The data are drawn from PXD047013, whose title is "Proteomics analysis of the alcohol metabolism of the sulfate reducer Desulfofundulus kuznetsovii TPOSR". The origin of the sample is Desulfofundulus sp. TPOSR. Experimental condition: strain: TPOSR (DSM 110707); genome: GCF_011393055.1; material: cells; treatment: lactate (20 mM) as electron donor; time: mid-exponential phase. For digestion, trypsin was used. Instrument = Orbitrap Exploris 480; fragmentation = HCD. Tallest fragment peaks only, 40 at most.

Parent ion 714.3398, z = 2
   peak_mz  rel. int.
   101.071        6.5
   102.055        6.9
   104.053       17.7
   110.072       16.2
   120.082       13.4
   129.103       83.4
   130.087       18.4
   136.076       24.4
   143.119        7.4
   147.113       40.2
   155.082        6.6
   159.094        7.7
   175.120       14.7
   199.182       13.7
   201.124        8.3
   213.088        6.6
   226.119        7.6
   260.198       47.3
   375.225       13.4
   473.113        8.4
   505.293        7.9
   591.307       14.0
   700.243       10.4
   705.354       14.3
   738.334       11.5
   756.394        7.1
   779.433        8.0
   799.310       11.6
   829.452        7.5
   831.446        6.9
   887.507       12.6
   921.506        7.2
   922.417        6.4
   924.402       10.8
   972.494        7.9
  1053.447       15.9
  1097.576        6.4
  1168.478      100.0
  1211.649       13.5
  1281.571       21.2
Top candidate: MDRFSTWEDLK
Conf.: confident
Calculated monoisotopic mass: 1426.6551 Da; Bond coverage: 6 of 10; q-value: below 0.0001; From protein: Creatinine amidohydrolase (SAMN02745219_03014, A0A1M6KZN3); Position in protein: 1-11; Neutral mass: 1426.665 Da
Peaks accounted for: [(102.055, "imm(E)"), (104.053, "imm(M)"), (120.082, "imm(F)"), (129.103, "y1-H2O"), (130.087, "y1-NH3"), (147.113, "y1"), (159.094, "imm(W)"), (260.198, "y2"), (375.225, "y3"), (591.307, "y9^2"), (738.334, "b6"), (924.402, "b7"), (1053.447, "b8"), (1168.478, "b9"), (1281.571, "b10")]